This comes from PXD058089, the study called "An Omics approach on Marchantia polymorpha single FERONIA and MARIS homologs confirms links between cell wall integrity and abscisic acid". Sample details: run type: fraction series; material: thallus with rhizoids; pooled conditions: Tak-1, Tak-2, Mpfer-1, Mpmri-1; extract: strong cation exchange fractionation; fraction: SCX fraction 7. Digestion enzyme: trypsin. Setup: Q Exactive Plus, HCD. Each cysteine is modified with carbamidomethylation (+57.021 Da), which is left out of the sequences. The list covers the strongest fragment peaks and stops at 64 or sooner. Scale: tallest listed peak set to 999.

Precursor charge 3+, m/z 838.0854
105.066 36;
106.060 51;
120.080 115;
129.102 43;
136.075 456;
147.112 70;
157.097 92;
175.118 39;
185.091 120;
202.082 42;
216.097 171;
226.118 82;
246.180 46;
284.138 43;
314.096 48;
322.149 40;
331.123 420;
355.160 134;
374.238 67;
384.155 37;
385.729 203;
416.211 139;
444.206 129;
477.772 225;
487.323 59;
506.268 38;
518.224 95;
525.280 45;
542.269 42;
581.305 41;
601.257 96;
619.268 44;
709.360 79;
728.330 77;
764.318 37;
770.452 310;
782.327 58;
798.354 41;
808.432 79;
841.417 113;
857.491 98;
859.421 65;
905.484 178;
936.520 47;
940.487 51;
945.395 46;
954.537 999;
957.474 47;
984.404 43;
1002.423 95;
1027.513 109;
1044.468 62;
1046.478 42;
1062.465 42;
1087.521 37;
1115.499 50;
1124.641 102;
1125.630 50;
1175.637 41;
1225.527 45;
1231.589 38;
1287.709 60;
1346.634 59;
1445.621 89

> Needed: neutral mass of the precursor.
It is 2511.234 Da, since (m/z − 1.00728) × 3 gives that value.

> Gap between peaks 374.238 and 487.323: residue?
Spacing 113.085 -> leucine or isoleucine (L/I), residue mass 113.084.

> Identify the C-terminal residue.
Lysine, symbol K.

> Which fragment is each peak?
147.112: y(1), 246.180: y(2), 374.238: y(3), 487.323: y(4), 770.452: y(6), 385.729: y(6)++, 857.491: y(7), 954.537: y(8), 477.772: y(8)++, 1124.641: y(10), 1287.709: y(11), 216.097: b(2), 331.123: b(3), 444.206: b(4), 798.354: b(7), 1062.465: b(9), 1225.527: b(10), 1445.621: b(12), 129.102: y(1)-H2O, 936.520: y(8)-H2O, 314.096: b(3)-NH3, 1044.468: b(9)-H2O, 416.211: a(4), 157.097: PS-CO internal, 185.091: PS internal, 226.118: PQ internal, 284.138: PW internal, 355.160: PQE internal, 384.155: YYG internal, 518.224: PQEY internal, 525.280: PWLQ internal, 581.305: PSPWL internal, 619.268: PQEYT internal, 709.360: PSPWLQ internal, 782.327: PQEYTY internal, 136.075: imm. Y

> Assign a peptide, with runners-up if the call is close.
SQDIPQEYTYYGIPSPWLQVK
Chance of being right: 99%
Could also be: none

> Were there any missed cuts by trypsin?
Missed sites: 0.

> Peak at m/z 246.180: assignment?
At m/z 246.180: y(2), corresponding to the last 2 residues (VK), charge 1+.

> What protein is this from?
Clathrin adaptor alpha/beta/gamma-adaptin appendage Ig-like subdomain domain-containing protein (AXG93_4102s1020, A0A176VW45), residues 296 to 316.

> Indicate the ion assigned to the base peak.
What appears at m/z 954.537 is y(8), namely the last 8 residues (PSPWLQVK), charge 1+.